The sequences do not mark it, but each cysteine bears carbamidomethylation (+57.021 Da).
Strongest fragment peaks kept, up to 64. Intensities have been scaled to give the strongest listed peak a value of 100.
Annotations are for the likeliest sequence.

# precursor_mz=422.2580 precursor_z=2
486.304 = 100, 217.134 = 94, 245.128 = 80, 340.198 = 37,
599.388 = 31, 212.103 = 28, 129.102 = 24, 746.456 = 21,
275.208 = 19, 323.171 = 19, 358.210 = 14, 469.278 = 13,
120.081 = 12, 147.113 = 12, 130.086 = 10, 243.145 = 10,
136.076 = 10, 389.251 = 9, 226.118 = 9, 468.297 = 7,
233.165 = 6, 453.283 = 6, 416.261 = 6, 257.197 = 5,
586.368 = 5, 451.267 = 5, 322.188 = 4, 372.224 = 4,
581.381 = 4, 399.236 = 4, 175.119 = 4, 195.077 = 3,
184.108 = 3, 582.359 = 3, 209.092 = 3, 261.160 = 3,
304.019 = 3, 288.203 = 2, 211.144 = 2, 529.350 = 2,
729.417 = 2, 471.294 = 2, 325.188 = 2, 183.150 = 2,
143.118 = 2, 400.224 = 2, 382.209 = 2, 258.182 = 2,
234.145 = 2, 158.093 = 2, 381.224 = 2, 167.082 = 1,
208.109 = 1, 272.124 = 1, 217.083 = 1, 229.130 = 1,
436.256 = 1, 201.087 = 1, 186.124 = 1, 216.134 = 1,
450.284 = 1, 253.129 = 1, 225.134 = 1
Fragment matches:
  147.11 y1
  275.21 y2
  389.25 y3
  486.30 y4
  599.39 y5
  746.46 y6
  245.13 b2
  358.21 b3
  129.10 y1-H2O
  130.09 y1-NH3
  257.20 y2-H2O
  258.18 y2-NH3
  372.22 y3-NH3
  469.28 y4-NH3
  582.36 y5-NH3
  340.20 b3-H2O
  217.13 a2
  183.15 internal IP-CO
  184.11 internal PN-CO
  211.14 internal IP
  212.10 internal PN
  233.17 internal FI-CO
  243.15 internal NK
  261.16 internal FI
  325.19 internal IPN
  453.28 internal IPNK
  120.08 F immonium
Proposed sequence: PFIPNKK
Assignment confidence: 99%
PTMs: none | Calculated mass: 842.5014 Da | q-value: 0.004 | Protein's organism: Helicobacter cinaedi | Neutral mass: 842.501 Da | Specificity: one end was not made by the enzyme

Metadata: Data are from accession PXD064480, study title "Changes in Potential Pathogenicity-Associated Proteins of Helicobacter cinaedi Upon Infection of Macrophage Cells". Sampled organism(s): Helicobacter cinaedi CCUG 18818 = ATCC BAA-847. Proteins were digested with trypsin. Measured on Q Exactive HF.